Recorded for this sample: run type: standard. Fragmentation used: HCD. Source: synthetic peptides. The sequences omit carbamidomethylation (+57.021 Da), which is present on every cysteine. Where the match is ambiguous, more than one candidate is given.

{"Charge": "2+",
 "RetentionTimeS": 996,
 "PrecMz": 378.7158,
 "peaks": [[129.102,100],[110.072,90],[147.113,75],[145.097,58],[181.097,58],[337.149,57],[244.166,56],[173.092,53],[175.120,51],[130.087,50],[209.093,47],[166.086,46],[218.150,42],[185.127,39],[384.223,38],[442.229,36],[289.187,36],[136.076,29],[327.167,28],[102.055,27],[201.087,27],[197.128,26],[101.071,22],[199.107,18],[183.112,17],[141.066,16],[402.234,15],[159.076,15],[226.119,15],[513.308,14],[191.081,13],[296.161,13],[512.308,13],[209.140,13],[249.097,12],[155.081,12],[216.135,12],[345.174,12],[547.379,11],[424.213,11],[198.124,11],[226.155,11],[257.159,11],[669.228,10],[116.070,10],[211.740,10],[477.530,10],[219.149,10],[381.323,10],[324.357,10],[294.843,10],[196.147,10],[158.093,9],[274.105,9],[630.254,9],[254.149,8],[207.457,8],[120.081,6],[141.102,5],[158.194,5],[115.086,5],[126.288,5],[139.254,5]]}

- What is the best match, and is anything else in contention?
  EPQLAAK [85%]

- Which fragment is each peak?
  147.113 y1, 218.150 y2, 289.187 y3, 129.102 y1-H2O, 130.087 y1-NH3, 513.308 y5-NH3, 257.159 y5-NH3^2+, 209.093 b2-H2O, 337.149 b3-H2O, 102.055 a1, 199.107 a2, 327.167 a3, 384.223 QLAA internal, 101.071 imm Q

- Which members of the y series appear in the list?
  y1, y2 and y3.

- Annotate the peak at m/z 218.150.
  m/z 218.150: y2, the last 2 residues (AK), charge 1+.

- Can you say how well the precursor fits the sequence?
  Compared with the calculated m/z (378.7162), the error amounts to -0.9 ppm.